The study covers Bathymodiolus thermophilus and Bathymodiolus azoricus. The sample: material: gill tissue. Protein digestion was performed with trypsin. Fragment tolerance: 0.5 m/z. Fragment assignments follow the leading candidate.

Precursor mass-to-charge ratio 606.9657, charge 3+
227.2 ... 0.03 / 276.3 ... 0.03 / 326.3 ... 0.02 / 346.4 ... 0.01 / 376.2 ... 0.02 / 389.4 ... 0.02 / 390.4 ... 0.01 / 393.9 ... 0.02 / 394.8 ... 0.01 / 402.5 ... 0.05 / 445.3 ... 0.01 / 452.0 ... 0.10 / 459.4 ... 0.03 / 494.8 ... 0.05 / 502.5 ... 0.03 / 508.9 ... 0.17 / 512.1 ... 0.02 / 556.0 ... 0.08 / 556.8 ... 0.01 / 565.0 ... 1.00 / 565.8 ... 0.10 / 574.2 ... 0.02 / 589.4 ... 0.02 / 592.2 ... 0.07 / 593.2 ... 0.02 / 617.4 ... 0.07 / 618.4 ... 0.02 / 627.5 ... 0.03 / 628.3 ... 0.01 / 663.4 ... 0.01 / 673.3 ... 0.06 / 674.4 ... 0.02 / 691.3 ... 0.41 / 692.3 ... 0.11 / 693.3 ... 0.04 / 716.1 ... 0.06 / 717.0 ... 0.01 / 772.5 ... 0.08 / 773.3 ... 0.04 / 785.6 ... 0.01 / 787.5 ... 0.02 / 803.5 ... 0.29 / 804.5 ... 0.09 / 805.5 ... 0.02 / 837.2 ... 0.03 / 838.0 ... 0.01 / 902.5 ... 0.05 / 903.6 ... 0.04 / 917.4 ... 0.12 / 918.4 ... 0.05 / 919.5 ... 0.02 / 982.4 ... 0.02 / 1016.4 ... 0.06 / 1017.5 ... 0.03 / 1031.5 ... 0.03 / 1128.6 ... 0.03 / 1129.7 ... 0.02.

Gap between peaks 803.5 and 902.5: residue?
The residue mass of valine (V) is 99.1, which matches the gap of 99.0.

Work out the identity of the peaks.
| m/z | ion |
|---|---|
| 276.3 | y2 +EK |
| 502.5 | y4 +IL |
| 617.4 | y5 +D |
| 803.5 | y6 +W |
| 902.5 | y7 +V |
| 452.0 | y7^2+ |
| 1031.5 | y8 +E |
| 1128.6 | y9 +P |
| 565.0 | y9^2+ |
| 376.2 | b3 +M[Oxidation]VE |
| 592.2 | b5 +SE |
| 691.3 | b6 +V |
| 917.4 | b8 +PE |
| 459.4 | b8^2+ |
| 1016.4 | b9 +V |
| 508.9 | b9^2+ |
| 716.1 | b12^2+ +WDI |
| 772.5 | b13^2+ +L |
| 556.0 | y9-18^2+ |
| 574.2 | b5-18 |
| 673.3 | b6-18 |
| 593.2 | b5 iso1 |
| 618.4 | y5 iso1 |
| 674.4 | b6-18 iso1 |
| 692.3 | b6 iso1 |
| 804.5 | y6 iso1 |
| 903.6 | y7 iso1 |
| 918.4 | b8 iso1 |
| 1017.5 | b9 iso1 |
| 1129.7 | y9 iso1 |

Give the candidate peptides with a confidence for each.
M[Oxidation]VESEVPEVWDILEK, probability 99%

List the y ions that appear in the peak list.
y2, y4, y5, y6, y7, y8 and y9.

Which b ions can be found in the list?
b3, b5, b6, b8, b9, b12 and b13.

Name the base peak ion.
For m/z 565.0, the assignment is y9^2+: the last 9 residues (PEVWDILEK), charge 2+.